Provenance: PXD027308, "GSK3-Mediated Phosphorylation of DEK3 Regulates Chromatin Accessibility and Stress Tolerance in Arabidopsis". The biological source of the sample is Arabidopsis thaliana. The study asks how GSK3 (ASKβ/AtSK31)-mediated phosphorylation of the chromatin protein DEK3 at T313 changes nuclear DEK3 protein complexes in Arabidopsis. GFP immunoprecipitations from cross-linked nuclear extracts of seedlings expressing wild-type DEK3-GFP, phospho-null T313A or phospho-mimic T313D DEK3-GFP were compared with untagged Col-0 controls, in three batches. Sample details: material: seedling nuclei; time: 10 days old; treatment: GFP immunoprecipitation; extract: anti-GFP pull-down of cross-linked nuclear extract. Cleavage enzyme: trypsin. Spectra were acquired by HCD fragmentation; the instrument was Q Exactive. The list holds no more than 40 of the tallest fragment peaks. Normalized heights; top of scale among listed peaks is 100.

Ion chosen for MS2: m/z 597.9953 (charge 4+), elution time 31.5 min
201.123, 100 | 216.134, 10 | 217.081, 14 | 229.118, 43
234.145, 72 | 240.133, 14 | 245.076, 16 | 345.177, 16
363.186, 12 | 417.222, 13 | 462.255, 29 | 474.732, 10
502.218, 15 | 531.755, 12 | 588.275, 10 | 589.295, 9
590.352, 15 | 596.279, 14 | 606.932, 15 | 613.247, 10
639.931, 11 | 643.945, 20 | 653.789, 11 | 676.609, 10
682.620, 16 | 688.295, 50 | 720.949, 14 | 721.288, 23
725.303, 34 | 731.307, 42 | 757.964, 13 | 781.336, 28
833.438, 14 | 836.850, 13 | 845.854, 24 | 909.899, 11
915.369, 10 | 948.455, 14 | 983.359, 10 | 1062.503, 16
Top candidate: VEDEKEGS(ph)EDENDNEKVESK
ID confidence: 95%
Mods: phosphorylation on S8; Elemental formula: C91H146N25O48P; Theoretical neutral mass: 2387.9490 Da; Explained intensity: 68%; Backbone bonds with an ion: 11 of 19; Neutral mass: 2387.952 Da; Order not fixed by the main ion series: V1-E2, E4-E9, N14-E15, S19-K20
Annotated peaks: 201.12 a2; 216.13 y2-18; 217.08 internal ES; 229.12 b2; 234.15 y2; 245.08 internal ED; 345.18 y3-18; 363.19 y3; 417.22 y7^2; 462.26 y4; 474.73 y8^2; 502.22 internal EDEK; 531.76 y9^2; 590.35 y5; 596.28 y10^2; 653.79 y11^2; 682.62 y17^3; 720.95 y18^3; 721.29 y18^3 M+1; 781.34 y14-98^2; 833.44 y7; 845.85 y15-98^2; 909.90 y16-98^2; 915.37 b16-98^2; 948.46 y8; 1062.50 y9